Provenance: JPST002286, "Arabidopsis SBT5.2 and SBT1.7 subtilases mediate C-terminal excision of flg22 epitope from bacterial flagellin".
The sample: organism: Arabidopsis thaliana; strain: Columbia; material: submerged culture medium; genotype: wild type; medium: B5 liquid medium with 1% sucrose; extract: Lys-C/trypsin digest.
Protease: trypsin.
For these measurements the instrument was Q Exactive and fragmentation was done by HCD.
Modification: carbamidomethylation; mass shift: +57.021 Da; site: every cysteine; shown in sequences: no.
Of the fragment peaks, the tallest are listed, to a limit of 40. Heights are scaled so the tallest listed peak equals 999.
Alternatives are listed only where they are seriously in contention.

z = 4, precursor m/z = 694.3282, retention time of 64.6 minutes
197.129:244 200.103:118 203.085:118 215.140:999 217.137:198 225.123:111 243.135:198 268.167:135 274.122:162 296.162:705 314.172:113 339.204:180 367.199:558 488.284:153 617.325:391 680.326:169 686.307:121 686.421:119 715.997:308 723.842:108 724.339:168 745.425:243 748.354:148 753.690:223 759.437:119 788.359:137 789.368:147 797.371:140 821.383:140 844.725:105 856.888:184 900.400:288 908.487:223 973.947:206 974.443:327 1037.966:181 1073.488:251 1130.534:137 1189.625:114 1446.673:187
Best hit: EIAAMLAQFSHESGSFCYKEEIAR 99%
Formula: C121H184N32O39S2; Mass error: -0.1 ppm; Matched intensity: 80%; Stretches of unproven order: E1-I2, G14-C17, E21-R24
Annotated peaks: a2 at 215.140 | b3-H2O at 296.162 | b4-H2O at 367.199 | y5 at 617.325 | y16++ 13C at 974.443 | y18+++ at 715.997 | y15++ at 900.400 | y18++ at 1073.488 | y6 at 745.425 | y7 at 908.487 | y19+++ at 753.690 | y16++ at 973.947 | b2 at 243.135 | y12 at 1446.673 | y14++ at 856.888 | y17++ at 1037.966 | y11++ at 680.326 | y12++ 13C at 724.339 | int AAM at 274.122 | y4 at 488.284 | y20+++ at 797.371 | y13++ at 788.359 | int AQ at 200.103 | int AM at 203.085 | b3 at 314.172 | b2-H2O at 225.123 | y12++ at 723.842 | y22+++ at 844.725